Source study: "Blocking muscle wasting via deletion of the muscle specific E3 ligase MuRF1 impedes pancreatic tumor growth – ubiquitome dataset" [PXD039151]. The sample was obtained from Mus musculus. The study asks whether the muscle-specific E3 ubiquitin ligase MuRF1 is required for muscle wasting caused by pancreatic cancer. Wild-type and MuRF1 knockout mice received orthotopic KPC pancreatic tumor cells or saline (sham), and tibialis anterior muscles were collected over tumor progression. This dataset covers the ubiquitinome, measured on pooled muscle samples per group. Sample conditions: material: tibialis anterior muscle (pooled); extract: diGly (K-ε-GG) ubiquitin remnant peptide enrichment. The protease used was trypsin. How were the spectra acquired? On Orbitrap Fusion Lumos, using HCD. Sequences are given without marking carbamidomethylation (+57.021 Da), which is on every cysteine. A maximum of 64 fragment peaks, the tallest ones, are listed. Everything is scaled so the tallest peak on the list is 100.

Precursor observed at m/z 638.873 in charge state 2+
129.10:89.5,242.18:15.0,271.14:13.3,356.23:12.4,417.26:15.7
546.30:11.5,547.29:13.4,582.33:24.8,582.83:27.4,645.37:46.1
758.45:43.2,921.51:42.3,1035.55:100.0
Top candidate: IKNYIVEK[GG]R (confidence 99%)
Modified residues: a diglycine remnant of ubiquitin on K8
Explained intensity: 74%
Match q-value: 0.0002
Observed mass: 1275.731 Da
Order taken from the database: K8-R9
Fragment assignments: 417.26 [y2+ +K[GG]R], 546.30 [y3+ +E], 645.37 [y4+ +V], 758.45 [y5+ +I], 921.51 [y6+ +Y], 1035.55 [y7+ +N], 582.33 [y8++ +K], 242.18 [b2+ +IK], 356.23 [b3+ +N], 582.83 [y8++ iso1]